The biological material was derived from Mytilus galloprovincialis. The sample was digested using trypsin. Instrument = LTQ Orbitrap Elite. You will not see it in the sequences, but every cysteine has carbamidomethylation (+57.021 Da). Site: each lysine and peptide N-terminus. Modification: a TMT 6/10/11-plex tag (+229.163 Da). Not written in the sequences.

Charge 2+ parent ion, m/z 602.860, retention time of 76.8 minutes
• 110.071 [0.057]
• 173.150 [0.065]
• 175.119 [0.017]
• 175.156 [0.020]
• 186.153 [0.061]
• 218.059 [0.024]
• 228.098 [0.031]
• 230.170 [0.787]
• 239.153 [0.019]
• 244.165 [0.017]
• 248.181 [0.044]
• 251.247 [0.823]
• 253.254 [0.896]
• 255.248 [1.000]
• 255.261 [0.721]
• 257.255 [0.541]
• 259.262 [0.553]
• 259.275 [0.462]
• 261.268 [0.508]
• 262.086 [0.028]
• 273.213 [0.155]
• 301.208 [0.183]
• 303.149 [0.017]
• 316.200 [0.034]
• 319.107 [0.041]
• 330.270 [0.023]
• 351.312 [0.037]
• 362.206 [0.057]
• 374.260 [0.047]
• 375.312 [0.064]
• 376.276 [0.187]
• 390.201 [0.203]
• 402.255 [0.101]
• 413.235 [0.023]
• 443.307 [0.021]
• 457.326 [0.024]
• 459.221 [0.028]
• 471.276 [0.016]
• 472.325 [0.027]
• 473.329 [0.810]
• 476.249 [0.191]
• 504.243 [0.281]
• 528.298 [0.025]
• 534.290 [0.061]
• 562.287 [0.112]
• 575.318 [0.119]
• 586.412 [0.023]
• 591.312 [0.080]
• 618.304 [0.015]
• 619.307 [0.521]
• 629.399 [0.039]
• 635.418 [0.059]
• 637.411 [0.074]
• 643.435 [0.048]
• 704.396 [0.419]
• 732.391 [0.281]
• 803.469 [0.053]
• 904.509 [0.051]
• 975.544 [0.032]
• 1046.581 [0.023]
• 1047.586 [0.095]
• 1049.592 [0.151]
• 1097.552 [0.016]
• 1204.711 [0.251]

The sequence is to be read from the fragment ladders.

Precursor m/z = 602.860, charge = 2+, neutral mass = 1203.705 Da.

In the y series, reading runs from the C-terminus and begins at water plus a proton (19.018):
y1 376.276: +357.258 = K(+229.16)
y2 473.329: +97.053 = P
y3 586.412: +113.083 = L/I
y4 643.435: +57.023 = G
y5 803.469: +160.034 = C(+57.02)
y6 904.509: +101.040 = T
Last y ion to MH+: 300.20 = A with the terminal +229.16

b series, read from the N-terminus, starting from a proton (1.007):
b1 301.208: +300.201 = A with the terminal +229.16
b2 402.255: +101.047 = T
b3 562.287: +160.032 = C(+57.02)
b4 619.307: +57.020 = G
b5 732.391: +113.084 = L/I
Step from the final b ion to the whole peptide (MH+ - H2O): 454.31 = possibly K(+229.16) + P (order not shown)

Match = ATCGIPK, mass (calc.) = 1203.705 Da. The steps do not tell L from I, so the letters chosen there are not shown by the ladders.

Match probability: 99%
Marked peaks:
376.276  y1
473.329  y2
586.412  y3
643.435  y4
803.469  y5
904.509  y6
301.208  b1
402.255  b2
562.287  b3
619.307  b4
732.391  b5
273.213  a1
374.260  a2
534.290  a3
591.312  a4
704.396  a5
1204.711  p
319.107  int. TCG
230.170  intact tag